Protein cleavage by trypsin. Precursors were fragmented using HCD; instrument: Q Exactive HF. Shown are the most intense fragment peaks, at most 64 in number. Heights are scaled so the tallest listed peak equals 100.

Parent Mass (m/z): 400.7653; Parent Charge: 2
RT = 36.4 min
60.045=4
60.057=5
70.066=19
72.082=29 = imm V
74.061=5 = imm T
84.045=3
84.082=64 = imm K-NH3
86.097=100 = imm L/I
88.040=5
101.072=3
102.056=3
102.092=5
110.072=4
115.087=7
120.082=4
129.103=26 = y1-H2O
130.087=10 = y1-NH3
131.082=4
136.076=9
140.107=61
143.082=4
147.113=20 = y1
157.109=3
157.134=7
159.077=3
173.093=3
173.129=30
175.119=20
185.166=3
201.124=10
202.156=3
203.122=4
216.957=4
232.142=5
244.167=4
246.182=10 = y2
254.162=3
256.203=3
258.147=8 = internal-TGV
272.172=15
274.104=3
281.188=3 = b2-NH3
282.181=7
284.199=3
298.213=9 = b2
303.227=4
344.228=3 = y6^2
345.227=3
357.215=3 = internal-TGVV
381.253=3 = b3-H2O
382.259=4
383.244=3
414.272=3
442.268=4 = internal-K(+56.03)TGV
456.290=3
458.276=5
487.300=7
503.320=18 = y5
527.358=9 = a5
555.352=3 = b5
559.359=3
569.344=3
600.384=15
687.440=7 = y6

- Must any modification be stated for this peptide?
  Yes, it is modified: propionylation on K2.

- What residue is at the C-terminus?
  Lysine (K).

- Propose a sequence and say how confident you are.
  IK(+56.03)TGVVK, probability 90%